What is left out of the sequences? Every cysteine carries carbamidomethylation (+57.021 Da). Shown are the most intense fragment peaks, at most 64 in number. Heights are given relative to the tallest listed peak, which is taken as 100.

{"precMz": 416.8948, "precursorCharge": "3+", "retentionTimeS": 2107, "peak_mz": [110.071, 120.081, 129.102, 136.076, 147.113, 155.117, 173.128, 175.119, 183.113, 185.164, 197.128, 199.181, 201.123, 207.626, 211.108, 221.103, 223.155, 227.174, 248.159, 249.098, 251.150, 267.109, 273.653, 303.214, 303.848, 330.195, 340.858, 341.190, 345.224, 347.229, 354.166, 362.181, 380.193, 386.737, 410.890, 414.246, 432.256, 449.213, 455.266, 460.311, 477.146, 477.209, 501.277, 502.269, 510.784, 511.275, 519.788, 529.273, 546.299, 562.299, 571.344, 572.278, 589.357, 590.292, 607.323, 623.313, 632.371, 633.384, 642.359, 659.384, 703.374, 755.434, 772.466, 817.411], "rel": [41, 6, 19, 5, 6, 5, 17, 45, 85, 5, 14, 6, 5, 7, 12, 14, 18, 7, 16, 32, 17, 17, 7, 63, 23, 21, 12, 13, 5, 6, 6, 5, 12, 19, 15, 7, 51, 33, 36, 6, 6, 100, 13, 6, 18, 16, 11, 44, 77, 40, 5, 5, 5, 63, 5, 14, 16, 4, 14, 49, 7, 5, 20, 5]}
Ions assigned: y1 +R 175.12, y2 +K 303.21, y3 +E 432.26, y4 +N 546.30, y4++ 273.65, y5 +L 659.38, y5++ 330.20, y6 +I 772.47, y6++ 386.74, y7++ +H 455.27, y7+++ 303.85, y8++ +E 519.79, b2 +[Gln->pyro-Glu]-QV 211.11, b4 +EH 477.21, b5 +I 590.29, b6 +L 703.37, b7 +N 817.41, y3-H2O 414.25, y3-H2O++ 207.63, y4-NH3 529.27, y5-NH3 642.36, y6-NH3 755.43, y8-H2O++ 510.78, y8-NH3++ 511.28, b5-H2O 572.28, a2 183.11, a4 449.21, a5 562.30, precursor-H2O+++ 410.89, internal IL-CO 199.18, internal HI-CO 223.16, internal IL 227.17, internal EH-H2O 249.10, internal HI 251.15, internal EH 267.11, internal EHI-H2O 362.18, internal EHI 380.19, immonium H 110.07
ID: [Gln->pyro-Glu]-QVEHILNEKR
How sure: secure
Also possible: n/a
Modifications: cyclisation to pyroglutamate on the N-terminus; Mass error: +0.3 ppm; Share of listed intensity explained: 82%; Bond coverage: 8 of 9; Order not fixed by the main ion series: Q1-V2

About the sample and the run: Organism: Homo sapiens. The protein sample was treated with trypsin for digestion. Fragmentation was carried out by HCD.